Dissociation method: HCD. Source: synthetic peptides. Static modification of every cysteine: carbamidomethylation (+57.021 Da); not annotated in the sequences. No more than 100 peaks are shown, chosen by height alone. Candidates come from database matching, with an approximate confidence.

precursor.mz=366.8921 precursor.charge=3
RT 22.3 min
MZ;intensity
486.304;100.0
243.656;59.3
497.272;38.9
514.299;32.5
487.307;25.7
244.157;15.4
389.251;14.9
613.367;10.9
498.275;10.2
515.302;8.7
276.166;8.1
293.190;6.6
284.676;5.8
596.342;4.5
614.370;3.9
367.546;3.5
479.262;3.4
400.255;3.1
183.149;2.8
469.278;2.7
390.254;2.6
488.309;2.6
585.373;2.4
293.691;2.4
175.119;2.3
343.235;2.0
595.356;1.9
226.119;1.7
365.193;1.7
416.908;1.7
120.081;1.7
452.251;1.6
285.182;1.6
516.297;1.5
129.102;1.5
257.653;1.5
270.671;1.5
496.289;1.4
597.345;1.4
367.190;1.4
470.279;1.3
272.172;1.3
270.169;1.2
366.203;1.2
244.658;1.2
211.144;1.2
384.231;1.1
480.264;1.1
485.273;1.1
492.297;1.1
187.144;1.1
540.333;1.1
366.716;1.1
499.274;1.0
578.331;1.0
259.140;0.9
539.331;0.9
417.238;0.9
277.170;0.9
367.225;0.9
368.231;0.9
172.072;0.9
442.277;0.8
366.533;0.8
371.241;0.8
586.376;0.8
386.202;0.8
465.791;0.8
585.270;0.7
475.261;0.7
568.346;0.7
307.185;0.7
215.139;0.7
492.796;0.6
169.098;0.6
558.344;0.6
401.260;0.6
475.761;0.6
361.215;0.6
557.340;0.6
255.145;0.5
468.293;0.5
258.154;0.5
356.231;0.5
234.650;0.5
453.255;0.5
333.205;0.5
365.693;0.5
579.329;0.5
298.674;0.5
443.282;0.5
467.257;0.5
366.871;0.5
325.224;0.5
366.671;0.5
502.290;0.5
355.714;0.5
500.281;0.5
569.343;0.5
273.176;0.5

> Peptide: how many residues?
10 residues long.

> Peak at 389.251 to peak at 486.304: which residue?
The separation is 97.053, consistent with proline (P) at residue mass 97.053.

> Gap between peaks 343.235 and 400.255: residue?
The peaks are 57.020 apart, matching glycine (G) with residue mass 57.021.

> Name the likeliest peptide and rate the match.
KTIGNVPITR
Confidence: 99%

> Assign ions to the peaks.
[(172.072, "int(GN)"), (175.119, "y1"), (183.149, "int(PI-CO)"), (187.144, "int(TI-CO)"), (211.144, "int(PI)"), (215.139, "int(TI)"), (234.650, "y4-H2O(2+)"), (243.656, "y4(2+)"), (244.157, "y4(2+) 13C"), (244.658, "y4(2+) 13C2"), (257.653, "b5(2+)"), (258.154, "y2-H2O"), (259.140, "y2-NH3"), (276.166, "y2"), (277.170, "y2 13C"), (284.676, "y5-NH3(2+)"), (293.190, "y5(2+)"), (293.691, "y5(2+) 13C"), (298.674, "b6-NH3(2+)"), (307.185, "b6(2+)"), (325.224, "b3-H2O"), (343.235, "b3"), (355.714, "b7(2+)"), (361.215, "prec-NH3(3+)"), (371.241, "y3-H2O"), (386.202, "int(TIGN)"), (389.251, "y3"), (390.254, "y3 13C"), (400.255, "b4"), (401.260, "b4 13C"), (468.293, "y4-H2O"), (469.278, "y4-NH3"), (470.279, "y4-NH3 13C"), (486.304, "y4"), (487.307, "y4 13C"), (488.309, "y4 13C2"), (496.289, "b5-H2O"), (497.272, "b5-NH3"), (498.275, "b5-NH3 13C"), (499.274, "b5-NH3 13C2"), (500.281, "b5-NH3 13C3"), (514.299, "b5"), (515.302, "b5 13C"), (568.346, "y5-NH3"), (585.373, "y5"), (586.376, "y5 13C"), (595.356, "b6-H2O"), (596.342, "b6-NH3"), (597.345, "b6-NH3 13C"), (613.367, "b6"), (614.370, "b6 13C")]